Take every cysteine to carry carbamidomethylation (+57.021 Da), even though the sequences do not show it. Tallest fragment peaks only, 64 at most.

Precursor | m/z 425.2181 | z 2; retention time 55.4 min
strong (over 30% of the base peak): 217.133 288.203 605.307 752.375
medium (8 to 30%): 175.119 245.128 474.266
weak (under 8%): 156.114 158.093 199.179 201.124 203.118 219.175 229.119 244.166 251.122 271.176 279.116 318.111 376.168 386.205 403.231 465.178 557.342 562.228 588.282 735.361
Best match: PFMADIR (confidence 99%)
Molecular formula: C38H60N10O10S; Calculated monoisotopic mass: 848.4215 Da; Error: +0.2 ppm; Species: Homo sapiens; Termini: one end was not made by the enzyme; Order taken from the database: none
Peak labels: [(158.093, "y1-NH3"), (175.119, "y1"), (201.124, "int DI-CO"), (217.133, "a2"), (229.119, "int DI"), (245.128, "b2"), (251.122, "int FM-CO"), (271.176, "y2-NH3"), (279.116, "int FM"), (288.203, "y2"), (318.111, "int MAD"), (376.168, "b3"), (386.205, "y3-NH3"), (403.231, "y3"), (465.178, "int FMAD"), (474.266, "y4"), (562.228, "b5"), (588.282, "y5-NH3"), (605.307, "y5"), (752.375, "y6")]

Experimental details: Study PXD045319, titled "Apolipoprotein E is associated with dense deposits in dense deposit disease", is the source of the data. The sample was prepared from Homo sapiens. Sample conditions: material: laser-microdissected glomeruli (FFPE kidney biopsy); clinical group: C3 glomerulonephritis. The peptides come from proteins digested with trypsin.